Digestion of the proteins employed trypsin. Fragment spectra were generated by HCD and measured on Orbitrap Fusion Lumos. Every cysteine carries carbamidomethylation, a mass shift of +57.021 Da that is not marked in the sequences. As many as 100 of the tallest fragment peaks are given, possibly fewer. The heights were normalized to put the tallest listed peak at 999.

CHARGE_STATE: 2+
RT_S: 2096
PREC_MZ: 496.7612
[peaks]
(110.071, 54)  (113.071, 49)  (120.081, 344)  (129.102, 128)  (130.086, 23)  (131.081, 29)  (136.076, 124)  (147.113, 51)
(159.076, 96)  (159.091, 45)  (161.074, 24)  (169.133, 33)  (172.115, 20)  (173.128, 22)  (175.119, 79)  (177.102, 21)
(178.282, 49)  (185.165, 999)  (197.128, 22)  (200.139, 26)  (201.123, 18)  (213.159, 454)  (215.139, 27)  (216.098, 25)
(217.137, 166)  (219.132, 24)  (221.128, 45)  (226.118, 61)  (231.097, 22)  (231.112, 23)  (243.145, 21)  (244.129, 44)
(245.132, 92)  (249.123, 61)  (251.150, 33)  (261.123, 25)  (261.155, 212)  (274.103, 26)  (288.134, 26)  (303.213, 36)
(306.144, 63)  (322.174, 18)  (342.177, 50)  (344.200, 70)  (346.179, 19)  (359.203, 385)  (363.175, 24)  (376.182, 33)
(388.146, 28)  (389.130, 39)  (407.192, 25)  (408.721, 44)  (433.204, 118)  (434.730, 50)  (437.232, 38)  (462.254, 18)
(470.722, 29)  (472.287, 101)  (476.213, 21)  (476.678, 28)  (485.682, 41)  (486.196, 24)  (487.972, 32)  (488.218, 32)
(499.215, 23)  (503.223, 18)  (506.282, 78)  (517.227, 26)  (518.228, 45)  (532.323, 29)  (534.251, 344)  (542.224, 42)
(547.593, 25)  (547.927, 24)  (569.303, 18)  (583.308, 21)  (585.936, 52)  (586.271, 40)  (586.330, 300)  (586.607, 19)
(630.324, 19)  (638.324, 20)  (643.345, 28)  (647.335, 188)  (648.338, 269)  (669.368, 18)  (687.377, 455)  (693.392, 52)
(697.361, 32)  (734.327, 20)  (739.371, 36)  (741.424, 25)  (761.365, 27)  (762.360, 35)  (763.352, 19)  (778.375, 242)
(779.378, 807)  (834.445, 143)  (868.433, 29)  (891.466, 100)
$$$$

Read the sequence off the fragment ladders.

With m/z 496.7612 and charge 2+, the precursor has a neutral mass of 991.508 Da.

y ions: C-terminus first, starting mass water plus a proton (19.018):
y1 175.119: +156.101 = R
y3 359.203: +184.084 = a gap that may be P + S (this step gives no order)
y4 472.287: +113.084 = L/I
y5 586.330: +114.043 = N
y6 687.377: +101.047 = T
y7 834.445: +147.068 = F
y8 891.466: +57.021 = G
Remainder from the last y ion to MH+: 101.05 = T

b series, N-terminal end first, starting from the mass of a proton (1.007):
b2 159.076: +158.069 = a gap that may be A + S, or G + T (this step gives no order)
b3 306.144: +147.068 = F
b4 407.192: +101.048 = T

So far the sequence reads TGFTNL(184.084 Da)R, with masses in place of the unread parts. L = Leu or Ile.

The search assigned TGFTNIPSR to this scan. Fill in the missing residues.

- PS: calculated 184.085, observed 184.084
The peptide's calculated mass is 991.509 Da.

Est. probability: 0.99
Fragment annotation:
ion	m/z
imm. F	120.081
a_2	131.081
b_2	159.076
y_1	175.119
b_3-H2O	288.134
b_3	306.144
y_3-NH3	342.177
y_3	359.203
b_4	407.192
y_7-H2O++	408.721
y_8-H2O++	437.232
y_4	472.287
b_5-H2O	503.223
y_5-NH3	569.303
y_5	586.330
y_6-H2O	669.368
y_6	687.377
y_7	834.445
y_8	891.466